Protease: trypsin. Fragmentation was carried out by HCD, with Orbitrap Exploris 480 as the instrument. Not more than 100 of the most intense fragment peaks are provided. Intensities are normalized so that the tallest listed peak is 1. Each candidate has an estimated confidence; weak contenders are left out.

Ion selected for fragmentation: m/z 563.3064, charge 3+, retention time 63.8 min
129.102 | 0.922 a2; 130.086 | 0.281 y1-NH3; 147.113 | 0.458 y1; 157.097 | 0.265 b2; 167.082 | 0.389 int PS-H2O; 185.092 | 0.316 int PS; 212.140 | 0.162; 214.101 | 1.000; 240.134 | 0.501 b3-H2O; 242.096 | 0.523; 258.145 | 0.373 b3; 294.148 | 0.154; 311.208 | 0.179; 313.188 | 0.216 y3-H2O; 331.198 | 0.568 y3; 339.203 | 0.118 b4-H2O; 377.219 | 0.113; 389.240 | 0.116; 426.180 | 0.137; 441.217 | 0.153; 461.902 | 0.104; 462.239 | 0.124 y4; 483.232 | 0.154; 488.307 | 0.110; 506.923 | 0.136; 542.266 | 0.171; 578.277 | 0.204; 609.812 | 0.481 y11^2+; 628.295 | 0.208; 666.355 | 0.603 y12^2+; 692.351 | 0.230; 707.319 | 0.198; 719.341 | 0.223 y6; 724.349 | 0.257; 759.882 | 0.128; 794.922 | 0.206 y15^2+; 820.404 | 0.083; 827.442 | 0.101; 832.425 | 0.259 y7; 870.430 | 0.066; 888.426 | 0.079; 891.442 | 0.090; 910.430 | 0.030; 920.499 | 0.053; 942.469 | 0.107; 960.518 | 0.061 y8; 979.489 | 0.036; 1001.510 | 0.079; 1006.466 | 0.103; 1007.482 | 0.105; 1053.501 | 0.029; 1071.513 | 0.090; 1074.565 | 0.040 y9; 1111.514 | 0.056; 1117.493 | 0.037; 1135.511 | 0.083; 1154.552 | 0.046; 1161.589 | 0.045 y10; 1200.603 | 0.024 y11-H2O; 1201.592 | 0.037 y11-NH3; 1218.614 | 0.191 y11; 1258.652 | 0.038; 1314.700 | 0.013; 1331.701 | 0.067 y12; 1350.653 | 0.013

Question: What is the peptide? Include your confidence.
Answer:
- VGTVIGSNKLEQMPSK (99%)